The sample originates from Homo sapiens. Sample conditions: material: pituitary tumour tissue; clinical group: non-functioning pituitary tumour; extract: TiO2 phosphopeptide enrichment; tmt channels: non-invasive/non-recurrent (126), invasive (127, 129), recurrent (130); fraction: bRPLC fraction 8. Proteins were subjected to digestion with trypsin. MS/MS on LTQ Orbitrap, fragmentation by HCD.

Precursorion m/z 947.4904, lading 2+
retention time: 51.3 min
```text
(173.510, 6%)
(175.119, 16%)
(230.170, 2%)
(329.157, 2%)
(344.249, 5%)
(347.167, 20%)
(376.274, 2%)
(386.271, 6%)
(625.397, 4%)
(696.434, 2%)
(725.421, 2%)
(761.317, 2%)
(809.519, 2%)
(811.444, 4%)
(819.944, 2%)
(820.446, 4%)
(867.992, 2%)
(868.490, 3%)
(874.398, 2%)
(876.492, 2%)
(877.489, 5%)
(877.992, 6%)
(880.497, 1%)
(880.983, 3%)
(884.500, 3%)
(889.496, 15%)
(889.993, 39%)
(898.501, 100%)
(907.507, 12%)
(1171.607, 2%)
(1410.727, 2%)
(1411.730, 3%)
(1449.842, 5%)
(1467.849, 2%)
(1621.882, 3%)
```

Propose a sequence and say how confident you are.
{"[+229.1629]-RGIS[+79.9663]ALLLNQGDGDR": 0.99}

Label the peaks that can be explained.
y1 = 175.119 | whole tag = 230.170 | y3-H2O = 329.157 | y3 = 347.167 | b1 = 386.271 | b4-H3PO4 = 625.397 | b5-H3PO4 = 696.434 | b12-H3PO4++ = 725.421 | y7 = 761.317 | b6-H3PO4 = 809.519 | b14-H3PO4++ = 811.444 | y8 = 874.398 | precursor-H3PO4++ = 898.501 | y11 = 1171.607 | y14-H3PO4 = 1410.727 | y14-H3PO4 iso1 = 1411.730 | b12-H3PO4 = 1449.842 | b14-H3PO4 = 1621.882

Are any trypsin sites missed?
1 altogether: after R1.

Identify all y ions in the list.
y1, y3, y7, y8 and y11.